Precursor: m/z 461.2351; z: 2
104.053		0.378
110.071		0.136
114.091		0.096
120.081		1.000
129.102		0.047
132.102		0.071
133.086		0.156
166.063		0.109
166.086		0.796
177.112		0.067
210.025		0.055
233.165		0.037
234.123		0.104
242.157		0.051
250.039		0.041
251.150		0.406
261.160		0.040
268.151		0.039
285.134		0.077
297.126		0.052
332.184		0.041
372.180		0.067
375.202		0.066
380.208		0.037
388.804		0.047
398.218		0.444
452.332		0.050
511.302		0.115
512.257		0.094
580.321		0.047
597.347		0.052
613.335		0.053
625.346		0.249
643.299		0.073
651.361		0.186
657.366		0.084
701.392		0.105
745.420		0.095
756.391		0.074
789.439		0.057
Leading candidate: IHFINMF
Confidence: confident, 99%
Chemical formula: C45H64N10O9S | Theoretical neutral mass: 920.4578 Da | Bond coverage: 5 of 6 | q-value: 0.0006 | Neutral mass: 920.456 Da | Residues whose order the peaks leave open: I1-H2
Marked peaks: 166.086: y1, 297.126: y2, 251.150: b2, 398.218: b3, 511.302: b4, 625.346: b5, 756.391: b6, 380.208: b3-H2O, 597.347: a5, 233.165: internal FI-CO, 261.160: internal FI, 285.134: internal HF, 375.202: internal FIN, 512.257: internal HFIN, 104.053: imm. M, 110.071: imm. H, 120.081: imm. F

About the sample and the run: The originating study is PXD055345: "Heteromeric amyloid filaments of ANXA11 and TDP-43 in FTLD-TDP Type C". The sample is from Homo sapiens. enzyme=chymotrypsin. Instrument = Q Exactive Plus; fragmentation = HCD.